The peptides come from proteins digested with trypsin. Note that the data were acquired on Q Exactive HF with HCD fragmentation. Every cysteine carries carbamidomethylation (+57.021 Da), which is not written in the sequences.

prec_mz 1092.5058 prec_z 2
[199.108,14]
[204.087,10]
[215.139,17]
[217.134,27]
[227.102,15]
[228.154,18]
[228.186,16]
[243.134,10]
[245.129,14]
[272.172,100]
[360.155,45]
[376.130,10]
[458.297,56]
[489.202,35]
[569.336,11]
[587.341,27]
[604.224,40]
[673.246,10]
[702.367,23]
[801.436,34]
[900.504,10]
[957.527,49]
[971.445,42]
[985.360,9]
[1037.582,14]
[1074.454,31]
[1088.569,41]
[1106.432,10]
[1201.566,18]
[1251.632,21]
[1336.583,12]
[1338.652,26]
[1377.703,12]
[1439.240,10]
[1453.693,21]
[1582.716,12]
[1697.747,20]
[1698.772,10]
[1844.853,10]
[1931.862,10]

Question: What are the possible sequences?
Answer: ELPFDEDSYMGVVDEPTLK (very strong, 99%)

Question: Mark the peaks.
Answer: 199.108 PT internal | 215.139 a2 | 217.134 PF-CO internal | 227.102 EP internal | 243.134 b2 | 245.129 PF internal | 360.155 PFD internal | 458.297 y4 | 569.336 y5-H2O | 587.341 y5 | 604.224 PFDED internal | 702.367 y6 | 801.436 y7 | 900.504 y8 | 957.527 y9 | 971.445 y17++ | 1088.569 y10 | 1251.632 y11 | 1338.652 y12 | 1453.693 y13 | 1582.716 y14 | 1697.747 y15

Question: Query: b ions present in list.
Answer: b2.

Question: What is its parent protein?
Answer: Izumo sperm-oocyte fusion 1 (IZUMO1, A0A3Q2KUM8), residues 66 to 84.

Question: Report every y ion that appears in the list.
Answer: y4, y5, y6, y7, y8, y9, y10, y11, y12, y13, y14, y15 and y17.